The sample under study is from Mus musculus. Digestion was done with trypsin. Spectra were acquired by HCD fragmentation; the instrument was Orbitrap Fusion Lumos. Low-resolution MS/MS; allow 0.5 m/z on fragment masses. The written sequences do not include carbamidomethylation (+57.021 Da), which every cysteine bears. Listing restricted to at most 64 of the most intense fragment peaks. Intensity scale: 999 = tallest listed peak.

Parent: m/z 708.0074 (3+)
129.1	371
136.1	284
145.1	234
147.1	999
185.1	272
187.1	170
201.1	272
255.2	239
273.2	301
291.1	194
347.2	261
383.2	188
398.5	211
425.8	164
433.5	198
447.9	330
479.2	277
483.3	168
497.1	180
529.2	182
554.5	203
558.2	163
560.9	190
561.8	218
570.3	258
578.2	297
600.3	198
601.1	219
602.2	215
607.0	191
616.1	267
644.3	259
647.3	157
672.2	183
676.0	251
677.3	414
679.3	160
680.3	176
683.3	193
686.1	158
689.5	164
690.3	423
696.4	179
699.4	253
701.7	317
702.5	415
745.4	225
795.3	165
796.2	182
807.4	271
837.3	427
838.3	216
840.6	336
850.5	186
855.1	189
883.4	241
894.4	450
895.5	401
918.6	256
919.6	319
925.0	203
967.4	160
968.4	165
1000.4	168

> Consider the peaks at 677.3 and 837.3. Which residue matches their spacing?
It works out to 160.0, which fits cysteine (C) with carbamidomethylation (residue mass 160.0).

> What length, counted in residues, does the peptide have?
The peptide has 18 residues.

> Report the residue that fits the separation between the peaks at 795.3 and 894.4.
The residue mass of valine (V) is 99.1, which matches the gap of 99.1.

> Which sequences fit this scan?
1. ADVQRPQVVEYCVVCGDK	0.99

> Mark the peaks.
* 147.1 = y1
* 894.4 = b8
* 837.3 = y7
* 677.3 = y6
* 129.1 = y1-H2O
* 447.9 = b8++
* 578.2 = y5
* 136.1 = imm Y
* 479.2 = y4
* 570.3 = b5
* 561.8 = b10++
* 838.3 = y7 isotope
* 855.1 = y14++
* 187.1 = b2
* 1000.4 = y8
* 795.3 = b7
* 968.4 = y16++

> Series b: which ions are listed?
b2, b5, b7, b8 and b10.

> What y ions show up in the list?
y1, y4, y5, y6, y7, y8, y14 and y16.